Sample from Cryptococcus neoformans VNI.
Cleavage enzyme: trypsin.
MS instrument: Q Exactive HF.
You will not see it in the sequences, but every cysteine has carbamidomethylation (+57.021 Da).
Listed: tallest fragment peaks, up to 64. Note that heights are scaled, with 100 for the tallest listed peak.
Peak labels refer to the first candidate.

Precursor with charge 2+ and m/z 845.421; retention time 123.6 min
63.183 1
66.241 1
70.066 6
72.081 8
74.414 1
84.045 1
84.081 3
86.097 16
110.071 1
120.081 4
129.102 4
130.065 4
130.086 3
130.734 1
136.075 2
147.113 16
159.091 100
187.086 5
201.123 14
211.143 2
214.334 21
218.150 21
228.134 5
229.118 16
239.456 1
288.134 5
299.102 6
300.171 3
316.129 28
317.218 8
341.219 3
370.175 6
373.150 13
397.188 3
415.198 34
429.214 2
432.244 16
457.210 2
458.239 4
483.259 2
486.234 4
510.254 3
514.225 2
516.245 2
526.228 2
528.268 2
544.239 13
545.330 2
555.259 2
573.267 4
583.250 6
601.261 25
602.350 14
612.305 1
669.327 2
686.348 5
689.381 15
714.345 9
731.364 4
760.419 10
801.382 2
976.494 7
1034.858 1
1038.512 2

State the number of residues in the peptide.
Length: 16 residues.

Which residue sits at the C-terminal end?
It is lysine (K).

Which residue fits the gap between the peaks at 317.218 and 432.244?
The difference is 115.026, which corresponds to aspartate (D), residue mass 115.027.

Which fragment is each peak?
147.113,y1
218.150,y2
317.218,y3
432.244,y4
545.330,y5
602.350,y6
689.381,y7
760.419,y8
976.494,y10
731.364,y14(2+)
229.118,b2
415.198,b3
544.239,b4
601.261,b5
714.345,b6
801.382,b7
129.102,y1-18
130.086,y1-17
397.188,b3-18
526.228,b4-18
583.250,b5-18
201.123,a2
516.245,a4
573.267,a5
686.348,a6
288.134,int. WE-28
300.171,int. LW
316.129,int. WE
373.150,int. WEG
429.214,int. LWE
486.234,int. LWEG
72.081,imm. V
84.045,imm. E-18
84.081,imm. K-17
86.097,imm. L/I
159.091,imm. W

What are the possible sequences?
DLWEGISEASGLDVAK
Confidence in the match: 0.99